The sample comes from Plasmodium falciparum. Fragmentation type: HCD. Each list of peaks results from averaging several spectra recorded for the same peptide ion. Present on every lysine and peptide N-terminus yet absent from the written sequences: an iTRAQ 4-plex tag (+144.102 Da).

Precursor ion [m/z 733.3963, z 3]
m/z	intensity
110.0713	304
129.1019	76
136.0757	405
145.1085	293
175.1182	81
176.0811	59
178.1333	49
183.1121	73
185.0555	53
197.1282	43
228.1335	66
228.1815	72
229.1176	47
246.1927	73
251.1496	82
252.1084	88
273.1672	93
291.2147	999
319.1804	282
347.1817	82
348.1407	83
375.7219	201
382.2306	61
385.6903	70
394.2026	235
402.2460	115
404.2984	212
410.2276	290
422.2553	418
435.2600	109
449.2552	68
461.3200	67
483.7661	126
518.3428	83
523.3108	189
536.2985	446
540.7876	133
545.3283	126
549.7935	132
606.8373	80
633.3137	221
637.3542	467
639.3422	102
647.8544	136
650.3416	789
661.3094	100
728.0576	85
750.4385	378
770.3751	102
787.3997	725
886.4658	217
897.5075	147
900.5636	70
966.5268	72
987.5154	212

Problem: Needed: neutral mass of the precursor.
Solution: It comes to 2197.167 Da, via (m/z − 1.00728) × 3.

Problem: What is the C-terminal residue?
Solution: Lysine, i.e. K.

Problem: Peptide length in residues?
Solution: The peptide has 16 residues.

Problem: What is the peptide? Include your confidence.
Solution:
- QHLNLFSNITVHNNMK	high

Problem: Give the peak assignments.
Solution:
  291.2147 y1
  422.2553 y2
  536.2985 y3
  650.3416 y4
  787.3997 y5
  394.2026 y5++
  886.4658 y6
  987.5154 y7
  273.1672 b1
  410.2276 b2
  523.3108 b3
  637.3542 b4
  319.1804 b4++
  750.4385 b5
  375.7219 b5++
  897.5075 b6
  449.2552 b6++
  549.7935 b8++
  633.3137 y4-NH3
  770.3751 y5-NH3
  385.6903 y5-NH3++
  966.5268 b7-H2O
  483.7661 b7-H2O++
  540.7876 b8-H2O++
  647.8544 b10-H2O++
  382.2306 a2
  228.1335 int. LN
  251.1496 int. HL
  252.1084 int. HN
  110.0713 immonium H
  145.1085 cleaved tag

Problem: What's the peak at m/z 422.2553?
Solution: Peak at m/z 422.2553, assigned y2: the last 2 residues (MK), charge 1+.

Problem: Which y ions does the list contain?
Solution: y1, y2, y3, y4, y5, y6 and y7.